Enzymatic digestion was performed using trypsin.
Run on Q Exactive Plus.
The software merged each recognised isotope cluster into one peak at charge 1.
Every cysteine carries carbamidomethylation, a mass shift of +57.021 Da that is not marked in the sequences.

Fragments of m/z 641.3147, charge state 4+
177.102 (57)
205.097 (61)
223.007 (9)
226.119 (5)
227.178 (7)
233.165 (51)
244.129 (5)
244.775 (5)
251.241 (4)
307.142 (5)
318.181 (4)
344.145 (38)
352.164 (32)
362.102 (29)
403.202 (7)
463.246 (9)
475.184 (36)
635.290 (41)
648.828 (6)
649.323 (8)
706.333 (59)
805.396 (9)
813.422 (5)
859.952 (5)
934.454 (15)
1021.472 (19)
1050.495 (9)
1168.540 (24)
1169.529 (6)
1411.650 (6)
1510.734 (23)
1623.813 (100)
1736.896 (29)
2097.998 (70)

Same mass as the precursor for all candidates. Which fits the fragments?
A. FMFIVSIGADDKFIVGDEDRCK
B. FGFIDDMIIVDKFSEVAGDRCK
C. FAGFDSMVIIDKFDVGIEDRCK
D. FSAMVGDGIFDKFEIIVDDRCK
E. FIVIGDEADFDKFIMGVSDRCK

Choice B, FGFIDDMIIVDKFSEVAGDRCK. b and y ions with a match: 3 for A, 18 for B, 3 for C, 3 for D and 3 for E.

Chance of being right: 99%
Marked peaks: 177.102 (a2); 205.097 (b2); 244.129 (DK internal); 307.142 (y2); 318.181 (GFI internal); 344.145 (IDD internal); 352.164 (b3); 362.102 (DDM internal); 403.202 (y7^2); 463.246 (y3); 475.184 (IDDM internal); 635.290 (y5); 648.828 (y11^2); 706.333 (y6); 805.396 (y7); 859.952 (y15-18^2); 934.454 (y8); 1021.472 (y9); 1050.495 (b19^2); 1168.540 (y10); 1411.650 (y12); 1510.734 (y13); 1623.813 (y14); 1736.896 (y15); 2097.998 (y18)